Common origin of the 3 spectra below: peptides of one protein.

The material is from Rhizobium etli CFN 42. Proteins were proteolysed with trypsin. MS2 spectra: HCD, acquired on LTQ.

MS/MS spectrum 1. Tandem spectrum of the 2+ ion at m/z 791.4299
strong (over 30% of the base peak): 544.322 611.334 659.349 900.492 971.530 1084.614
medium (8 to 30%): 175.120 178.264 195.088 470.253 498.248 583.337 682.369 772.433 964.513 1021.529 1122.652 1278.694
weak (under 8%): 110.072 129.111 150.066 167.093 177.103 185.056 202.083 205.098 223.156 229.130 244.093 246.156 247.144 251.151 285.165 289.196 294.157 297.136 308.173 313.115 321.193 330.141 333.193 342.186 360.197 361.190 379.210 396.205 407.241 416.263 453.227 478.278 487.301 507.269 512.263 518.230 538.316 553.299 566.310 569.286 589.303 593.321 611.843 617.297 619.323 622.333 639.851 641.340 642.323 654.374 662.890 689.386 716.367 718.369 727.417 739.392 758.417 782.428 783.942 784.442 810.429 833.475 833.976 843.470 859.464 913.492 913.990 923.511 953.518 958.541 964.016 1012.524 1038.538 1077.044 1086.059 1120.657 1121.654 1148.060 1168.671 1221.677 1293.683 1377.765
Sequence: GFVGHIAGAIN[Deamidated]GAAVAR 99%
Peak annotations:
immonium H 110.072
int GH-CO 167.093
y1 175.120
a2 177.103
int GH 195.088
b2 205.098
int HI-CO 223.156
y2-NH3 229.130
int N[Deamidated]GA 244.093
y2 246.156
int FV 247.144
int HI 251.151
int VGH 294.157
int GHI 308.173
a4 333.193
b4 361.190
int GHIA 379.210
int VGHI 407.241
y4 416.263
a5 470.253
y5 487.301
b5 498.248
y6 544.322
a6 583.337
b6-H2O 593.321
b6 611.334
b14^2 619.323
y14^2 639.851
y7-NH3 642.323
a7 654.374
y7 659.349
b7 682.369
y15^2 689.386
b8 739.392
y8 772.433
precursor-H2O^2 782.428
b9 810.429
y9 843.470
y10 900.492
b10 923.511
y11 971.530
b11 1038.538
y12 1084.614
y13 1221.677
y14 1278.694
y15 1377.765

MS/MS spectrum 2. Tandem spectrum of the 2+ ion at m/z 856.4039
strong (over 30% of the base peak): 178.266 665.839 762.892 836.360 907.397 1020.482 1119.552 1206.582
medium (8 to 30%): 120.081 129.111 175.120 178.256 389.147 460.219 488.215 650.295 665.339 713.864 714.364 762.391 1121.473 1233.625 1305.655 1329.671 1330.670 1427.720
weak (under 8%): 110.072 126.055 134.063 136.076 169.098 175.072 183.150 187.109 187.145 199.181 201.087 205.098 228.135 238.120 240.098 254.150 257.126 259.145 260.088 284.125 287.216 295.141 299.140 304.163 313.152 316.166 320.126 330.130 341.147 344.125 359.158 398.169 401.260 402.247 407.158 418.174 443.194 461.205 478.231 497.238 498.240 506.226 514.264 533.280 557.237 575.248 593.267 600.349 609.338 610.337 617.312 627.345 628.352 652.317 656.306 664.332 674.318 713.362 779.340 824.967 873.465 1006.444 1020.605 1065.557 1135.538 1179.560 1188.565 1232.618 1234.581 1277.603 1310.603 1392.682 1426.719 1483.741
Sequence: FGN[Deamidated]SVSVIAGEGTGMER 99%
Peak annotations:
immonium F 120.081
int SV-H2O 169.098
y1 175.120
int SV 187.109
b2 205.098
int GN[Deamidated]S 260.088
y2 304.163
b3 320.126
int GN[Deamidated]SV 359.158
b4-H2O 389.147
b4 407.158
y3-NH3 418.174
a5 478.231
b5-H2O 488.215
b5 506.226
b6-H2O 575.248
y6 650.295
b7-H2O 674.318
y7 779.340
y8 836.360
y9 907.397
y10 1020.482
y12-H2O 1188.565
y12 1206.582
b14 1277.603
y13 1305.655
y14 1392.682

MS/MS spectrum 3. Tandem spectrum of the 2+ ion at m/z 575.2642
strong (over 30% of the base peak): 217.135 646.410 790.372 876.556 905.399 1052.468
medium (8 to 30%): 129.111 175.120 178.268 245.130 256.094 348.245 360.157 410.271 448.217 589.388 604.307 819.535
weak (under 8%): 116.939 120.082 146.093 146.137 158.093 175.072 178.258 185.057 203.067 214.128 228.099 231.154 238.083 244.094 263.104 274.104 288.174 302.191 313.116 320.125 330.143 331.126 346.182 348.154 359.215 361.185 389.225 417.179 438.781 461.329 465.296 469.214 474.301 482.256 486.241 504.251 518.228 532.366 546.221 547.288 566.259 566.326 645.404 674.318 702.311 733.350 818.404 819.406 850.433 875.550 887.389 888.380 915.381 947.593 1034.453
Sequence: PFDGEGVSGER 99%
Peak annotations:
immonium F 120.082
y1-NH3 158.093
y1 175.120
a2 217.135
int GEG 244.094
b2 245.130
int SGE-H2O 256.094
int FD 263.104
int SGE 274.104
int FDG 320.125
b3 360.157
y3 361.185
b4 417.179
y4 448.217
y10-NH3^2 518.228
b5 546.221
y5 547.288
precursor-H2O^2 566.259
y6 604.307
a7 674.318
b7 702.311
y7 733.350
y8 790.372
y9-H2O 887.389
y9-NH3 888.380
y9 905.399
y10-H2O 1034.453
y10 1052.468

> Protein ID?
Modulator of DNA gyrase protein (pmbA, Q2KBY4).

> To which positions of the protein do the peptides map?
FGNSVSVIAGEGTGMER (177-193), GFVGHIAGAINGAAVAR (246-262), PFDGEGVSGER (296-306).

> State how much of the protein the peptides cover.
Coverage by residue: 45 of 448 (10%).